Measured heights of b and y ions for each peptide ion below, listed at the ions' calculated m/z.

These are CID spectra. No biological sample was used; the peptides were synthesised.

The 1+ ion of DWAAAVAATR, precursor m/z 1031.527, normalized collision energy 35
302.11,1 (b(2))
347.20,1 (y(3))
373.15,1 (b(3))
418.24,1 (y(4))
444.19,1 (b(4))
515.22,3 (b(5))
517.31,1 (y(5))
588.35,1 (y(6))
614.29,2 (b(6))
659.38,1 (y(7))
685.33,3 (b(7))
730.42,1 (y(8))
756.37,2 (b(8))
857.42,1 (b(9))
916.50,100 (y(9))

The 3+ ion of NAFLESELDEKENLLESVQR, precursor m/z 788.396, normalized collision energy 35
245.14,1 (y(4)^2)
303.18,7 (y(2))
309.66,1 (y(5)^2)
333.16,24 (b(3))
366.21,1 (y(6)^2)
402.25,10 (y(3))
422.75,1 (y(7)^2)
446.24,10 (b(4))
479.77,1 (y(8)^2)
489.28,40 (y(4))
544.29,2 (y(9)^2)
575.28,13 (b(5))
608.34,6 (y(10)^2)
618.32,76 (y(5))
638.81,4 (b(11)^2)
662.31,5 (b(6))
672.86,11 (y(11)^2)
703.33,13 (b(12)^2)
730.37,16 (y(12)^2)
731.40,80 (y(6))
760.35,45 (b(13)^2)
791.36,1 (b(7))
816.89,85 (b(14)^2)
844.49,16 (y(7))
851.44,16 (y(14)^2)
873.43,31 (b(15)^2)
894.95,43 (y(15)^2)
904.44,9 (b(8))
937.95,32 (b(16)^2)
958.53,9 (y(8))
959.47,70 (y(16)^2)
981.47,8 (b(17)^2)
1016.02,84 (y(17)^2)
1019.47,10 (b(9))
1031.00,3 (b(18)^2)
1087.57,7 (y(9))
1089.55,100 (y(18)^2)
1095.03,17 (b(19)^2)
1125.07,2 (y(19)^2)
1148.51,9 (b(10))
1215.67,1 (y(10))
1276.61,3 (b(11))
1344.71,1 (y(11))
1405.65,4 (b(12))
1459.74,1 (y(12))
1519.69,1 (b(13))
1632.78,2 (b(14))
1745.86,1 (b(15))

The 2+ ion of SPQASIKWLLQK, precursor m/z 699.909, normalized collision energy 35
275.17,16 (y(2))
313.15,8 (b(3))
384.19,25 (b(4))
388.26,31 (y(3))
408.26,3 (y(6)^2)
449.74,1 (b(8)^2)
471.22,13 (b(5))
501.34,34 (y(4))
506.28,2 (b(9)^2)
508.32,4 (y(8)^2)
543.84,12 (y(9)^2)
562.83,5 (b(10)^2)
584.30,19 (b(6))
607.87,64 (y(10)^2)
626.86,16 (b(11)^2)
656.39,58 (y(11)^2)
687.42,93 (y(5))
712.40,11 (b(7))
815.51,79 (y(6))
898.48,27 (b(8))
928.60,52 (y(7))
1011.56,49 (b(9))
1015.63,100 (y(8))
1086.67,84 (y(9))
1124.65,74 (b(10))
1214.73,20 (y(10))
1252.70,45 (b(11))
1311.78,1 (y(11))

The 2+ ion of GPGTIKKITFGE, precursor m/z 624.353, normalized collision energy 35
205.08,17 (y(2))
212.10,6 (b(3))
277.67,1 (b(6)^2)
313.15,14 (b(4))
352.15,24 (y(3))
398.26,18 (b(8)^2)
411.74,8 (y(7)^2)
426.23,23 (b(5))
453.20,14 (y(4))
518.81,43 (y(9)^2)
522.32,68 (b(10)^2)
547.32,37 (y(10)^2)
550.83,73 (b(11)^2)
554.33,15 (b(6))
566.28,14 (y(5))
595.84,9 (y(11)^2)
682.42,18 (b(7))
694.38,49 (y(6))
795.51,57 (b(8))
822.47,100 (y(7))
896.56,51 (b(9))
935.56,43 (y(8))
1036.60,13 (y(9))
1043.62,7 (b(10))
1093.63,20 (y(10))
1100.65,7 (b(11))

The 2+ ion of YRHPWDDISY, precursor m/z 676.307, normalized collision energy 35
269.11,19 (y(2))
320.17,19 (b(2))
370.68,2 (b(5)^2)
382.20,3 (y(3))
428.20,6 (b(6)^2)
457.23,29 (b(3))
485.71,100 (b(7)^2)
497.22,2 (y(4))
542.25,83 (b(8)^2)
554.28,4 (b(4))
585.77,100 (b(9)^2)
594.78,9 (y(9)^2)
612.25,2 (y(5))
740.36,19 (b(5))
798.33,3 (y(6))
855.39,20 (b(6))
895.38,27 (y(7))
970.42,23 (b(7))
1032.44,11 (y(8))
1083.50,29 (b(8))
1170.53,3 (b(9))
1188.54,1 (y(9))

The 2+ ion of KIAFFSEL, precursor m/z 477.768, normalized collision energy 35
242.19,5 (b(2))
261.14,8 (y(2))
304.18,1 (b(5)^2)
313.22,23 (b(3))
348.18,52 (y(3))
412.22,13 (b(7)^2)
460.29,61 (b(4))
495.24,42 (y(4))
607.36,77 (b(5))
642.31,30 (y(5))
694.39,19 (b(6))
713.35,11 (y(6))
823.43,100 (b(7))

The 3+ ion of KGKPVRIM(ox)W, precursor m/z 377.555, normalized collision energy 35
186.12,6 (b(2))
205.10,40 (y(1))
206.14,4 (b(4)^2)
255.67,1 (b(5)^2)
314.22,2 (b(3))
333.72,6 (b(6)^2)
352.13,7 (y(2))
390.27,6 (b(7)^2)
409.22,15 (y(6)^2)
411.27,1 (b(4))
463.78,100 (b(8)^2)
465.22,30 (y(3))
473.27,8 (y(7)^2)
501.78,65 (y(8)^2)
510.34,1 (b(5))
621.32,5 (y(4))
666.44,1 (b(6))
720.39,1 (y(5))
779.53,1 (b(7))
817.44,9 (y(6))

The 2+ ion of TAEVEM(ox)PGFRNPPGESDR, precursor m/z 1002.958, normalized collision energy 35
290.15,1 (y(2))
302.13,1 (b(3))
377.18,19 (y(3))
401.20,1 (b(4))
506.22,2 (y(4))
530.25,3 (b(5))
563.24,5 (y(5))
567.77,2 (b(10)^2)
616.29,6 (y(11)^2)
660.29,7 (y(6))
664.82,36 (y(12)^2)
673.31,11 (b(12)^2)
677.28,2 (b(6))
738.34,86 (y(13)^2)
750.35,1 (b(14)^2)
757.35,100 (y(7))
774.33,1 (b(7))
802.86,2 (y(14)^2)
814.87,1 (b(15)^2)
831.36,2 (b(8))
852.39,68 (y(15)^2)
858.39,2 (b(16)^2)
871.39,23 (y(8))
916.92,7 (y(16)^2)
952.43,10 (y(17)^2)
978.42,3 (b(9))
1027.49,3 (y(9))
1134.52,10 (b(10))
1174.56,1 (y(10))
1231.58,6 (y(11))
1248.57,44 (b(11))
1328.63,5 (y(12))
1345.62,2 (b(12))
1442.67,1 (b(13))
1499.69,2 (b(14))
1628.74,16 (b(15))
1703.78,1 (y(15))
1715.77,1 (b(16))
1830.80,41 (b(17))
1832.82,6 (y(16))

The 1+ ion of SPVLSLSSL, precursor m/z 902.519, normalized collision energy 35
284.16,3 (b(3))
306.17,1 (y(3))
397.24,11 (b(4))
419.25,1 (y(4))
484.28,14 (b(5))
506.28,5 (y(5))
597.36,26 (b(6))
619.37,13 (y(6))
684.39,23 (b(7))
718.43,10 (y(7))
771.42,100 (b(8))
815.49,2 (y(8))

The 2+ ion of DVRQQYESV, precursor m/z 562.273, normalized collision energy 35
205.12,29 (y(2))
215.10,3 (b(2))
250.13,1 (b(4)^2)
314.16,1 (b(5)^2)
334.16,8 (y(3))
371.20,9 (b(3))
395.70,3 (b(6)^2)
455.22,1 (y(7)^2)
460.22,13 (b(7)^2)
497.22,16 (y(4))
499.26,5 (b(4))
503.73,100 (b(8)^2)
625.28,3 (y(5))
627.32,29 (b(5))
753.34,7 (y(6))
790.38,32 (b(6))
909.44,10 (y(7))
919.43,78 (b(7))
1006.46,8 (b(8))
1008.51,1 (y(8))

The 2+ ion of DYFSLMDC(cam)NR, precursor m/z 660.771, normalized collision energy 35
279.10,16 (b(2))
289.16,5 (y(2))
348.13,1 (y(5)^2)
404.68,2 (y(6)^2)
426.17,15 (b(3))
448.19,1 (y(7)^2)
449.19,15 (y(3))
513.20,21 (b(4))
521.73,50 (y(8)^2)
564.22,60 (y(4))
603.26,5 (y(9)^2)
626.28,26 (b(5))
695.26,100 (y(5))
757.32,30 (b(6))
808.34,29 (y(6))
872.35,7 (b(7))
895.38,56 (y(7))
1032.38,4 (b(8))
1042.44,21 (y(8))
1146.42,4 (b(9))
1205.51,1 (y(9))

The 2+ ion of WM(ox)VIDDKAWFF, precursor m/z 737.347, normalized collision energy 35
313.15,42 (y(2))
334.12,27 (b(2))
433.19,28 (b(3))
488.23,1 (b(8)^2)
499.23,4 (y(3))
546.27,25 (b(4))
570.27,3 (y(4))
581.27,14 (b(9)^2)
644.31,4 (y(10)^2)
654.81,100 (b(10)^2)
661.30,12 (b(5))
698.37,6 (y(5))
776.33,16 (b(6))
813.39,13 (y(6))
904.42,6 (b(7))
928.42,32 (y(7))
975.46,21 (b(8))
1041.50,39 (y(8))
1140.57,52 (y(9))
1161.54,86 (b(9))
1287.61,2 (y(10))
1308.61,6 (b(10))

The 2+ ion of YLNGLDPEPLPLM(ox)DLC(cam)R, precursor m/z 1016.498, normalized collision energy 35
335.15,1 (y(2))
391.20,2 (b(3))
448.22,6 (b(4))
448.23,6 (y(3))
517.26,1 (y(8)^2)
561.30,5 (b(5))
563.26,5 (y(4))
565.79,2 (y(9)^2)
630.31,1 (y(10)^2)
676.33,34 (b(6))
678.84,7 (y(11)^2)
710.30,3 (y(5))
736.35,4 (y(12)^2)
773.38,1 (b(7))
792.89,1 (y(13)^2)
821.40,3 (y(14)^2)
823.38,1 (y(6))
878.42,12 (y(15)^2)
902.43,18 (b(8))
920.43,57 (y(7))
934.97,1 (y(16)^2)
999.48,4 (b(9))
1033.52,1 (y(8))
1112.56,27 (b(10))
1130.57,39 (y(9))
1209.61,1 (b(11))
1259.61,2 (y(10))
1322.70,2 (b(12))
1356.67,100 (y(11))
1469.73,1 (b(13))
1471.69,25 (y(12))
1584.76,3 (b(14))
1584.78,3 (y(13))
1641.80,2 (y(14))
1697.85,1 (b(15))
1755.84,1 (y(15))
1857.88,1 (b(16))